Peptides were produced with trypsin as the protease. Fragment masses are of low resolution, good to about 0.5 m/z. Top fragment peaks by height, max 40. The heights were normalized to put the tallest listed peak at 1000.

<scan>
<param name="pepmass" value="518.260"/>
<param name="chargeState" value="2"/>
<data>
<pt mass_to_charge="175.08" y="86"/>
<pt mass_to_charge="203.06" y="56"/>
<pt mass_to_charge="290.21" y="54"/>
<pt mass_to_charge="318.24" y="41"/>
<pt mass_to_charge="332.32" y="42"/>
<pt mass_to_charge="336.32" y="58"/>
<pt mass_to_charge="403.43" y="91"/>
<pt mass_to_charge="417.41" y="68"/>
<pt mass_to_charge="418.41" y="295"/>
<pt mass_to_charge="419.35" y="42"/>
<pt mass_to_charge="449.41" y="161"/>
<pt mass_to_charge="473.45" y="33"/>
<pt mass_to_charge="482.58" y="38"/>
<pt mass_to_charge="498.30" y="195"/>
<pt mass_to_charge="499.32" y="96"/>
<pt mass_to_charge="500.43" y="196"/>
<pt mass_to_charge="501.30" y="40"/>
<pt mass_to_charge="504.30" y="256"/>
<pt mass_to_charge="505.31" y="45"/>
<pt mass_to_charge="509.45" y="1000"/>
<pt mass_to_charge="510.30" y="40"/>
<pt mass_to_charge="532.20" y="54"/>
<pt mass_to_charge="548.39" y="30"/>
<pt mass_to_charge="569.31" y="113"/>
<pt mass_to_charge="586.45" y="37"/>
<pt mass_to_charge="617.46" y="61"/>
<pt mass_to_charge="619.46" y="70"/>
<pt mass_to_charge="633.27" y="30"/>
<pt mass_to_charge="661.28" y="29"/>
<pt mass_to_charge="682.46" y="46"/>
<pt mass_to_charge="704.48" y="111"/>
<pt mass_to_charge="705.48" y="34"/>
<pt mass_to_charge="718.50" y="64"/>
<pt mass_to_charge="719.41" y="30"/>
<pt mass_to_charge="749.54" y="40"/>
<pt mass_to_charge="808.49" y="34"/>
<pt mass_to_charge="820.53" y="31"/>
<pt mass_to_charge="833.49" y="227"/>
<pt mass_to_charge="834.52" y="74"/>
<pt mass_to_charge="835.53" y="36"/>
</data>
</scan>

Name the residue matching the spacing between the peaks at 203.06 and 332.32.
Spacing 129.26 -> glutamate (E), residue mass 129.04.

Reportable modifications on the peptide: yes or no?
None to report.

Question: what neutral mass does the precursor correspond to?
The m/z less the proton mass (1.00728), all multiplied by 2, is 1034.505 Da.

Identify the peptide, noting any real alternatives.
1) AMESLTLDR [0.99]

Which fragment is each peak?
- parent-18^2, 509.45
- y4, 504.30
- y7, 833.49
- y6, 704.48
- y3, 403.43
- y1 or a2, 175.08
- y7 iso1, 834.52
- y7^2, 417.41
- a7, 718.50
- y5, 617.46
- b2, 203.06
- y2, 290.21
- b5, 532.20
- y4 iso1, 505.31
- b3, 332.32
- y6 iso1, 705.48
- b6, 633.27

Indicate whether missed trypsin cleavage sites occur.
Missed cleavages: none.

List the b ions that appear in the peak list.
b2, b3, b5 and b6.

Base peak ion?
m/z: 509.45 | Ion: parent-18^2 | Description: the whole peptide after loss of water

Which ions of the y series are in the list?
y2, y3, y4, y5, y6 and y7.